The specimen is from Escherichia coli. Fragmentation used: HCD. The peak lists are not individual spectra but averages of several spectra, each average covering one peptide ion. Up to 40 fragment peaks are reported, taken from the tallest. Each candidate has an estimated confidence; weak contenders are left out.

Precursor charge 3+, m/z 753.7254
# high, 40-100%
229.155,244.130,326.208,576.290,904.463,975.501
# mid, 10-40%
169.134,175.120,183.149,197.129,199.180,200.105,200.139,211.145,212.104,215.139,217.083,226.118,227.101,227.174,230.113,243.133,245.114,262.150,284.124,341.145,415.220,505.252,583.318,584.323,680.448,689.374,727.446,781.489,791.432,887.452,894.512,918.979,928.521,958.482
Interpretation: IIEQ[Deamidated]SQLSVDAVANTLAGWSR
Estimated probability: 45%
Could also be: IIEQSQ[Deamidated]LSVDAVANTLAGWSR (40%)
Too few site-determining ions to place the modification firmly.
Fragment matches (top candidate): {"175.120": "y(1)", "199.180": "a(2)", "227.174": "b(2)", "262.150": "y(2)", "415.220": "internal-LSVD", "505.252": "y(4)", "576.290": "y(5)", "689.374": "y(6)", "904.463": "y(8)", "958.482": "y(9)-NH3", "975.501": "y(9)"}